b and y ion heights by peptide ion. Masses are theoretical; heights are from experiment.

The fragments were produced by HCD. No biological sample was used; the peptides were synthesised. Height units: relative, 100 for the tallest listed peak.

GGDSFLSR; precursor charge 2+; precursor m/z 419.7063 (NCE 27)
115.050 25 b2
175.119 11 y1
230.077 26 b3
261.655 4 y4++
262.151 44 y2
305.171 3 y5++
317.109 14 b4
375.235 100 y3
464.178 4 b5
522.303 84 y4
609.336 75 y5
724.362 28 y6

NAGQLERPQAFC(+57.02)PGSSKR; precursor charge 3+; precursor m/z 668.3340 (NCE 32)
175.119 23 y1
186.087 26 b2
243.109 8 b3
316.180 11 y6++
371.167 5 b4
396.195 5 y7++
534.299 6 y5
606.810 3 b11++
631.352 47 y6
695.854 17 y12++
735.351 8 b13++
760.375 29 y13++
769.395 3 b7
791.383 12 y7
807.378 3 b15++
816.917 55 y14++
880.947 27 y15++
909.457 100 y16++
914.942 3 b17++
938.451 6 y8
944.976 9 y17++
1009.488 6 y9
1065.544 3 b10
1234.600 8 y11

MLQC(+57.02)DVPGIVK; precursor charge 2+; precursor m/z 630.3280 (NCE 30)
147.113 9 y1
245.132 21 b2
246.181 16 y2
359.265 2 y3
373.190 14 b3
416.287 5 y4
444.236 3 y8++
508.266 17 y9++
513.340 100 y5
564.808 5 y10++
612.408 19 y6
648.248 3 b5
727.435 27 y7
747.316 4 b6
887.466 69 y8
1014.475 2 b9
1015.524 34 y9
1128.608 4 y10

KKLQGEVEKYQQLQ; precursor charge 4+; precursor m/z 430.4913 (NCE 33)
129.102 59 b2++
147.076 100 y1
257.197 8 b2
260.160 10 y2
342.706 12 b6++
370.281 5 b3
392.240 11 b7++
401.896 8 b10+++
444.582 32 b11+++
456.761 21 b8++
487.268 5 b12+++
498.340 5 b4
516.278 3 y4
520.809 5 b9++
555.361 1 b5
602.340 8 b10++
666.370 29 b11++
684.404 11 b6
730.399 16 b12++
783.472 5 b7
912.515 11 b8
1040.610 3 b9

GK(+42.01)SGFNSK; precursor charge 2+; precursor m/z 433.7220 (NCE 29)
147.113 11 y1
228.134 31 b2
234.145 10 y2
315.166 6 b3
348.188 12 y3
405.211 6 y7++
495.256 5 y4
552.278 20 y5
639.310 100 y6

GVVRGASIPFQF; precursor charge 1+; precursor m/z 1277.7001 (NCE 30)
256.166 7 b3
294.145 27 y2
412.267 41 b4
469.288 9 b5
538.266 100 y4
540.325 11 b6
627.357 17 b7
651.350 13 y5
740.441 47 b8
984.562 10 b10
1112.621 41 b11

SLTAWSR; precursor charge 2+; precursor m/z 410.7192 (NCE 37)
175.119 34 y1
201.123 26 b2
262.151 20 y2
302.171 3 b3
448.230 46 y3
519.267 43 y4
620.315 100 y5

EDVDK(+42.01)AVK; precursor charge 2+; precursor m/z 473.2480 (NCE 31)
147.113 53 y1
245.077 18 b2
246.181 24 y2
301.679 2 y5++
317.218 37 y3
351.213 11 y6++
400.195 8 b7++
487.324 37 y4
602.351 100 y5
701.419 27 y6
816.446 12 y7

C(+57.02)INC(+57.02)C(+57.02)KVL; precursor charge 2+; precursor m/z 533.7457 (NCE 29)
132.102 51 y1
231.170 23 y2
274.122 9 b2
359.265 21 y3
388.165 18 b3
418.664 11 b6++
468.198 8 b7++
519.296 18 y4
679.327 100 y5
708.226 28 b5
836.321 50 b6
935.390 63 b7

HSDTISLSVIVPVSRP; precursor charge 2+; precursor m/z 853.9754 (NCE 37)
225.098 69 b2
340.125 27 b3
441.173 25 b4
458.272 10 y4
554.257 14 b5
555.325 49 y5
654.393 27 y6
767.477 25 y7
866.546 27 y8
953.578 71 y9
1053.557 10 b10
1066.662 39 y10
1153.694 100 y11
1266.778 17 y12
1367.826 14 y13
1482.853 24 y14
1569.885 22 y15

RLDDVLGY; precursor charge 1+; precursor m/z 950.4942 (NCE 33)
270.192 7 b2
385.219 47 b3
500.246 100 b4
599.315 11 b5
712.399 7 b6
769.420 12 b7